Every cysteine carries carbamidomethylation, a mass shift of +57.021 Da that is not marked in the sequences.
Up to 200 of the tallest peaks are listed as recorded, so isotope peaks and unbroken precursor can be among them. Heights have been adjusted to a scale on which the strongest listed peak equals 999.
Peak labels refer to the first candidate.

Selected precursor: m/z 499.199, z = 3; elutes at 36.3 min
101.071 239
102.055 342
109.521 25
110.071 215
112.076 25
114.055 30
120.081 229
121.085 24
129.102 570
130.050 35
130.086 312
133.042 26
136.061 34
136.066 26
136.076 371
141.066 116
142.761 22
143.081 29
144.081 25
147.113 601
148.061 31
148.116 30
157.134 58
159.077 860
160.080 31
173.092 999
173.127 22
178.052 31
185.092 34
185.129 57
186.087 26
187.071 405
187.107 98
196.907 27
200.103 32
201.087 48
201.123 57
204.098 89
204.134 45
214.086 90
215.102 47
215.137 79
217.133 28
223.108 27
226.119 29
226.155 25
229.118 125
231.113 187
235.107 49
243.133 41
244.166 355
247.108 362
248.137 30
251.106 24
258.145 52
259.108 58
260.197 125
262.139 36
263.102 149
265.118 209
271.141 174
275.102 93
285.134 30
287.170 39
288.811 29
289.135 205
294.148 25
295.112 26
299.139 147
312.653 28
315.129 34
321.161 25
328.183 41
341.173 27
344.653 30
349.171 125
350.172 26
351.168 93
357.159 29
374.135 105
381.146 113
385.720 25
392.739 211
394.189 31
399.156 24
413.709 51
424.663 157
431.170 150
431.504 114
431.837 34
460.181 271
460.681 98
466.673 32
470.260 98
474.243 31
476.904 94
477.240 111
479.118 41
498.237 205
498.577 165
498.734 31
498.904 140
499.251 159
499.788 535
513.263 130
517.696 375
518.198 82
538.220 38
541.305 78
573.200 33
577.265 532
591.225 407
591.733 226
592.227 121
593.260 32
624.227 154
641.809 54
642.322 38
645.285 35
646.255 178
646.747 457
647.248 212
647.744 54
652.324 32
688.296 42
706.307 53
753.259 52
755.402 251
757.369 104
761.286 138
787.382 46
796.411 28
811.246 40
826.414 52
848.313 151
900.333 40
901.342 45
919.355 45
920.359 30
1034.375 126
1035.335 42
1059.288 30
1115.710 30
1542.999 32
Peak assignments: 159.077 [a2] | 147.113 [y1] | 129.102 [y1-H2O] | 646.747 [y11-NH3^2+] | 591.225 [y10^2+] | 187.071 [b2] | 517.696 [y9^2+] | 130.086 [y1-NH3] | 460.181 [y8^2+] | 101.071 [immonium Q] | 120.081 [immonium F] | 110.071 [immonium H] | 647.248 [y11-NH3^2+ isotope] | 646.255 [y11-H2O^2+] | 424.663 [y7^2+] | 624.227 [y5] | 848.313 [y7] | 761.286 [y6] | 1034.375 [y9] | 349.171 [y3] | 381.146 [y6^2+] | 460.681 [y8^2+ isotope] | 518.198 [y9^2+ isotope] | 647.744 [y11-NH3^2+ 2nd isotope] | 901.342 [y8-H2O] | 919.355 [y8] | 262.139 [y2] | 315.129 [b3] | 160.080 [a2 isotope] | 148.116 [y1 isotope] | 920.359 [y8 isotope] | 350.172 [y3 isotope] | 133.042 [immonium C(cam)] | 121.085 [immonium F isotope]
Top candidate: DAQFDASHCDSDK
Confidence in the match: 0.99
Theoretical neutral mass: 1494.5681 Da | Intensity explained: 40% | Taxon: Homo sapiens

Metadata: Taxon: Homo sapiens. Sample details: material: colorectal tissue, microdissected cells (FFPE); clinical group: cancer. The technique used to fragment the peptides was HCD.